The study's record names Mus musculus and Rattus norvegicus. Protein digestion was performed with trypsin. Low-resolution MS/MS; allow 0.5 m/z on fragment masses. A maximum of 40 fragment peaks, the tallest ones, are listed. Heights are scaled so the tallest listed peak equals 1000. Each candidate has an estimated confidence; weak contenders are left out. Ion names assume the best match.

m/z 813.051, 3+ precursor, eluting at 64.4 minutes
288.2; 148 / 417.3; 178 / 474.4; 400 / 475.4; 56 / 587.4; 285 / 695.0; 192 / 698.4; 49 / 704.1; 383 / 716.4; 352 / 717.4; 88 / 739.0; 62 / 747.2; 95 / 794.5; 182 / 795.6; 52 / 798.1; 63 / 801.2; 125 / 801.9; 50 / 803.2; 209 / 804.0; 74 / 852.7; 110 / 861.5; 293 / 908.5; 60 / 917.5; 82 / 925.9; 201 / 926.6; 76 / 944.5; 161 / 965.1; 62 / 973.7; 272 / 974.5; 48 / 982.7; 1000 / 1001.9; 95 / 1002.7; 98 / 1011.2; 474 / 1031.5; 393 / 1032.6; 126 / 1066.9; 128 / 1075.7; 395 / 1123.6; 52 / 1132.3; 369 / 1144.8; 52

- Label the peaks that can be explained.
  288.2 (y2), 417.3 (y3), 474.4 (y4), 475.4 (y4 iso1), 587.4 (y5), 698.4 (y6-18), 704.1 (b13^2+), 716.4 (y6), 717.4 (y6 iso1), 747.2 (b14^2+), 794.5 (y14-18^2+ or y21^3+), 861.5 (b16^2+), 925.9 (b17^2+), 926.6 (y8-18), 944.5 (y8), 973.7 (b18-18^2+), 982.7 (b18^2+), 1001.9 (b19-18^2+), 1011.2 (b19^2+), 1031.5 (y9), 1032.6 (y9 iso1), 1075.7 (b20^2+), 1132.3 (b21^2+), 1144.8 (y10)

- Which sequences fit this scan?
  GKAEAC(+57.02)SQSEMNLSEVELGEIR, 99%